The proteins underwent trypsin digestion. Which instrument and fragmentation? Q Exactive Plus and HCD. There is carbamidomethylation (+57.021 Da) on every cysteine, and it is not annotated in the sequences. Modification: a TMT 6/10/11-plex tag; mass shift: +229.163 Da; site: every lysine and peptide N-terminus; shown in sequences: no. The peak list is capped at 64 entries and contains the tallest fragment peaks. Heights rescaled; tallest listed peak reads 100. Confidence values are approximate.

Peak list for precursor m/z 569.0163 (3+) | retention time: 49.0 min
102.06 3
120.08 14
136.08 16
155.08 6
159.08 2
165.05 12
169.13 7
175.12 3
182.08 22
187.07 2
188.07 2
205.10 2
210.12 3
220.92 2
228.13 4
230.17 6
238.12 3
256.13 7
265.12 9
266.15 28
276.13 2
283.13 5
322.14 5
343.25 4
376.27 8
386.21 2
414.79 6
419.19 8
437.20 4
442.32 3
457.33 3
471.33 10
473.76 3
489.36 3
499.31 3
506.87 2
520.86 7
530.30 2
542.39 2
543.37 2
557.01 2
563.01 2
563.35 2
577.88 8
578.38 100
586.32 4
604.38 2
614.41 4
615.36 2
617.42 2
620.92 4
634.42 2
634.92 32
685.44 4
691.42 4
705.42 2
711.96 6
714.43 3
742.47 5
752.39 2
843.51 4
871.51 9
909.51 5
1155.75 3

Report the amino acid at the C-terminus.
It is tyrosine (Y).

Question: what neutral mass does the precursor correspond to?
Taking the proton mass 1.00728 off the m/z and then multiplying by 3 gives 1704.027 Da.

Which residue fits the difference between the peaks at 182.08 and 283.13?
The spacing of 101.05 matches threonine (T), whose residue mass is 101.05.

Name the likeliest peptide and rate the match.
KLQLVDLPGTY
Match confidence: 99%

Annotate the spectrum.
b6 2+ at 578.38 | b7 2+ at 634.92 | y1 at 182.08 | Y immonium at 136.08 | b4 2+ at 471.33 | y2-H2O at 265.12 | y4-H2O at 419.19 | int(PGT) at 256.13 | b5 2+ at 520.86 | int(PG) at 155.08 | whole tag at 230.17 | b9 2+ at 711.96 | b3 2+ at 414.79 | y2 at 283.13 | y3-H2O at 322.14 | y4 at 437.20 | int(PGT-H2O) at 238.12 | b6 at 1155.75 | precursor-H2O 3+ M+1 at 563.35 | int(GT) at 159.08 | precursor-H2O 3+ at 563.01

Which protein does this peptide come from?
Ferrous iron transport protein B (feoB, A0ABX6NGD5), residues 52 to 62.

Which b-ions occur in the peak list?
b3, b4, b5, b6, b7 and b9.